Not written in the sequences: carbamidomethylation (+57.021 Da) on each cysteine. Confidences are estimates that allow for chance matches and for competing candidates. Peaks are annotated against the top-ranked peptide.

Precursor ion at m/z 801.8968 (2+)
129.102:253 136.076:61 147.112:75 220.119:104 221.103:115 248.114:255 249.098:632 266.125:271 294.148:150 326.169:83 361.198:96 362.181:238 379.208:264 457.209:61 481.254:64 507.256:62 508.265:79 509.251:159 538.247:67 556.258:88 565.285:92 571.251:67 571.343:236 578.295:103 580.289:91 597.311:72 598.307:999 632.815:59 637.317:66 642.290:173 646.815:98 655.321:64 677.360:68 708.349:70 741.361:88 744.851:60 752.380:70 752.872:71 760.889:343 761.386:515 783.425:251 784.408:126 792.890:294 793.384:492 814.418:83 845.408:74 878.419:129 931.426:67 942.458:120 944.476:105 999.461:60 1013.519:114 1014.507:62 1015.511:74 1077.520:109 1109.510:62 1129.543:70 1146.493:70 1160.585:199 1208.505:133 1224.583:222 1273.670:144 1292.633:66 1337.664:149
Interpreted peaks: 147.112 y1 +K | 294.148 y2 +M(ox) | 457.209 y3 +Y | 571.251 y4 +N | 642.290 y5 +A | 741.361 y6 +V | 878.419 y7 +H | 1077.520 y9 +AQ | 1224.583 y10 +F | 1337.664 y11 +I | 266.125 b2 +QH | 379.208 b3 +I | 597.311 b5 +FA | 481.254 b8²⁺ +QHV | 655.321 b11²⁺ +ANY | 129.102 y1-H2O | 507.256 y4-CH4SO | 578.295 y5-CH4SO | 677.360 y6-CH4SO | 814.418 y7-CH4SO | 1013.519 y9-CH4SO | 1160.585 y10-CH4SO | 1273.670 y11-CH4SO | 248.114 b2-H2O | 249.098 b2-NH3 | 361.198 b3-H2O | 362.181 b3-NH3 | 508.265 b4-H2O | 509.251 b4-NH3 | 580.289 b5-NH3 | 708.349 b6-NH3 | 845.408 b7-NH3 | 944.476 b8-NH3 | 1015.511 b9-NH3 | 1129.543 b10-NH3 | 565.285 b10-NH3²⁺ | 1292.633 b11-NH3 | 646.815 b11-NH3²⁺ | 792.890 parent-H2O²⁺ | 793.384 parent-NH3²⁺ | 136.076 imm. Y
Proposed sequence: QHIFAQHVANYM(ox)K (99%)
PTMs: oxidation on M12
Theoretical neutral mass: 1601.7773 Da
Error: +1.1 ppm
Share of listed intensity explained: 61%
Bond coverage: 11 of 12
Protein match: Large ribosomal subunit protein uL18 (A0A7M7GB40)
Position in protein: 197-209
Taxon: Nasonia vitripennis
Stretches of unproven order: Q1-H2

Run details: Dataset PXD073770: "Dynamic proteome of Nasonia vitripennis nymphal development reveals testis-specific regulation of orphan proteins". Origin (species): Nasonia vitripennis. Proteolysis was carried out with trypsin. Run on Q Exactive HF.